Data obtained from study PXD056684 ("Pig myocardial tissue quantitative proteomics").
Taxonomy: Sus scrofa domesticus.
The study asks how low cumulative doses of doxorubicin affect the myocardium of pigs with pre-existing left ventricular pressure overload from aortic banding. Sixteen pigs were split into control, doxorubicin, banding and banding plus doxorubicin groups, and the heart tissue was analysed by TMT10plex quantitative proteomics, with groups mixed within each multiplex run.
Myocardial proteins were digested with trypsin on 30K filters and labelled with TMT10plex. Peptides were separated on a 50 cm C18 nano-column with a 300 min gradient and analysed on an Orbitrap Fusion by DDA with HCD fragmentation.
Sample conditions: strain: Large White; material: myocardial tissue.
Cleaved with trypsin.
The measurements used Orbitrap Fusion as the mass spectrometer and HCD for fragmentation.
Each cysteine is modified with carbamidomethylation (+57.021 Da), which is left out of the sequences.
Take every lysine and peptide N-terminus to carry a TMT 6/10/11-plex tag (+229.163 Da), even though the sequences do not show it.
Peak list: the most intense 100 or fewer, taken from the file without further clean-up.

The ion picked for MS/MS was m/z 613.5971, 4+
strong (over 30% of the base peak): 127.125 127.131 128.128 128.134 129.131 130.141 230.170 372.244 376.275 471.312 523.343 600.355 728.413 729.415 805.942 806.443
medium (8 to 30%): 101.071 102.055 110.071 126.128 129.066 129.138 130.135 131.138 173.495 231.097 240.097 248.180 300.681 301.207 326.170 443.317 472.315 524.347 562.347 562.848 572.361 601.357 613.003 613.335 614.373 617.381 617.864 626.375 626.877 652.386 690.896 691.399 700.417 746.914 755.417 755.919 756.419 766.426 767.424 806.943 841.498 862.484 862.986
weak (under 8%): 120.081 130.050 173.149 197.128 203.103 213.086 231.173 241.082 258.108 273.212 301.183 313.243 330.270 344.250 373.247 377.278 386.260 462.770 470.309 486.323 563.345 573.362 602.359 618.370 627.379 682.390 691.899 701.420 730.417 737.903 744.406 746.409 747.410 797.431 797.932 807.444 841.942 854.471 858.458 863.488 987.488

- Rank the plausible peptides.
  {"AAVEQLTEEQKNEFK": "secure"}

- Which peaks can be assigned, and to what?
  Imm-Q at 101.071, Imm-E at 102.055, Imm-F at 120.081, reporter at 126.128, reporter at 127.125, reporter at 127.131, reporter at 128.128, reporter at 128.134, reporter at 129.131, reporter at 129.138, reporter at 130.135, reporter at 130.141, reporter at 131.138, internal-TE-28 at 203.103, internal-TE-18 at 213.086, intact tag at 230.170, internal-TE at 231.097, intact tag M+1 at 231.173, internal-EQ-18 at 240.097, internal-EQ at 258.108, a1 at 273.212, b1 at 301.207, a2 at 344.250, b2 at 372.244, b2 M+1 at 373.247, y1 at 376.275, y1 M+1 at 377.278, a3 at 443.317, b3 at 471.312, b3 M+1 at 472.315, internal-QK at 486.323, y2 at 523.343, y2 M+1 at 524.347, y5^2 at 562.347, y5^2 M+1 at 562.848, y5^2 M+2 at 563.345, a4 at 572.361, a4 M+1 at 573.362, b4 at 600.355, b4 M+1 at 601.357, b4 M+2 at 602.359, y6-17^2 at 617.864, y6-17^2 M+1 at 618.370, y6^2 at 626.375, y6^2 M+1 at 626.877, y6^2 M+2 at 627.379, y3 at 652.386, y7-17^2 at 682.390, y7^2 at 690.896, y7^2 M+1 at 691.399, y7^2 M+2 at 691.899, a5 at 700.417, a5 M+1 at 701.420, b5 at 728.413, b5 M+1 at 729.415, b5 M+2 at 730.417, internal-EEQK at 744.406, y8-18^2 at 746.409, y8-18^2 M+1 at 746.914, y8-18^2 M+2 at 747.410, y8^2 at 755.417, y8^2 M+1 at 755.919, y8^2 M+2 at 756.419, y4 at 766.426, y4 M+1 at 767.424, y9-17^2 at 797.431, y9-17^2 M+1 at 797.932, y9^2 at 805.942, y9^2 M+1 at 806.443, y9^2 M+2 at 806.943, y9^2 M+3 at 807.444, b6 at 841.498, y10^2 at 862.484, y10^2 M+1 at 862.986, y10^2 M+2 at 863.488

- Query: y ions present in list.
  y1, y2, y3, y4, y5, y6, y7, y8, y9 and y10.

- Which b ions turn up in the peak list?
  b1, b2, b3, b4, b5 and b6.